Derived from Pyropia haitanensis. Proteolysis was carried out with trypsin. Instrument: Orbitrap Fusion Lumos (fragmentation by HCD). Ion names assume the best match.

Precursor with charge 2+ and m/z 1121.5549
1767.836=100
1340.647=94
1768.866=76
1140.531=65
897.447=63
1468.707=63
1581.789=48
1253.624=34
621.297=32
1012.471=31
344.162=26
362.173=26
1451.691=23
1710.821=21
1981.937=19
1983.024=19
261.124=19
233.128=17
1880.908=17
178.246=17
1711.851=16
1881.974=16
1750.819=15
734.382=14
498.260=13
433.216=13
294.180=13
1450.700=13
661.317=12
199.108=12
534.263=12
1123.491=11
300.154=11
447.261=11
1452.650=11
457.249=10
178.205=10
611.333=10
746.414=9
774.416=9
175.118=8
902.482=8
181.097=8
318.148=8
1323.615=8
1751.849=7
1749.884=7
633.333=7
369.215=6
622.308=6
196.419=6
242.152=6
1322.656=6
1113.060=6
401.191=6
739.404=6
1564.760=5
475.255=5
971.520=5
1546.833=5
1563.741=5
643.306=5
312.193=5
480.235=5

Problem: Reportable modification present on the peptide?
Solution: No modifications to list.

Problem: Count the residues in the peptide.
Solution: Residue count: 20.

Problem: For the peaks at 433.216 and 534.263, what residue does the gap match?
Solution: The distance between the peaks is 101.047, which fits the residue mass of threonine (T), 101.048.

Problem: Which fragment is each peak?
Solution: 175.118 y1 +R, 433.216 y4 +GSN, 534.263 y5 +T, 621.297 y6 +S, 734.382 y7 +L, 897.447 y8 +Y, 1012.471 y9 +D, 1140.531 y10 +Q, 1253.624 y11 +I, 1340.647 y12 +S, 1468.707 y13 +Q, 1581.789 y14 +L, 1710.821 y15 +E, 1767.836 y16 +G, 261.124 b2 +YP, 362.173 b3 +T, 475.255 b4 +I, 661.317 b6 +GE, 774.416 b7 +L, 1123.491 y10-17, 1323.615 y12-17, 1450.700 y13-18, 1451.691 y13-17, 1564.760 y14-17, 1750.819 y16-17, 344.162 b3-18, 457.249 b4-18, 643.306 b6-18, 233.128 a2, 447.261 a4, 746.414 a7, 181.097 int PT-18, 199.108 int PT, 242.152 int LQ, 294.180 int PTI-18, 300.154 int IGE, 312.193 int PTI, 369.215 int PTIG, 498.260 int PTIGE

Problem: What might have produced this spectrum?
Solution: YPTIGELQSIQDYLSTGSNR
Estimated probability: 0.99
Close rivals: none found